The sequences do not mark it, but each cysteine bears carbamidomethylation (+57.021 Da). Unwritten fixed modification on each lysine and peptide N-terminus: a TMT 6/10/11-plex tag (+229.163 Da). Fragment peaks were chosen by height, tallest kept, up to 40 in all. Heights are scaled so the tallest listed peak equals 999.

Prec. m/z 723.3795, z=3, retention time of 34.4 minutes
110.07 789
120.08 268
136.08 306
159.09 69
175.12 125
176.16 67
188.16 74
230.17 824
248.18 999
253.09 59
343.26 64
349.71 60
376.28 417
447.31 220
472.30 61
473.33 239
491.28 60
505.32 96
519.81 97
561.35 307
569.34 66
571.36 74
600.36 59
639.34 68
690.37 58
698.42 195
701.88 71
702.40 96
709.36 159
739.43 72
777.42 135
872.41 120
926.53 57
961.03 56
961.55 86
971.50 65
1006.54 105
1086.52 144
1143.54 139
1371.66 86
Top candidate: FNW(diox)YVDGVEVHNAK
Certainty: 90%
Other candidates: none
Modifications: dioxidation on W3 | Elemental formula: C94[13C]8H148N22[15N]2O28 | Theoretical neutral mass: 2167.1104 Da | Cleavages seen: 12 of 13 | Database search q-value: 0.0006 | Precursor neutral mass: 2167.117 Da | Residues the ladder does not order: F1-N2
Fragment annotation:
  110.07 Imm-H
  120.08 Imm-F
  136.08 Imm-Y
  159.09 Imm-W
  230.17 tag ion
  349.71 y4^2
  376.28 y1
  447.31 y2
  491.28 b2
  561.35 y3
  698.42 y4
  709.36 b3
  872.41 b4
  926.53 y6
  971.50 b5
  1086.52 b6
  1143.54 b7
  1371.66 b9

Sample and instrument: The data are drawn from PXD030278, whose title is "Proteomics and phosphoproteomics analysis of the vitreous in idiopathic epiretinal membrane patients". Source organism: Homo sapiens. Conditions of this sample: material: vitreous humor. The digestion used trypsin. Data were collected with HCD fragmentation on Orbitrap Exploris 480.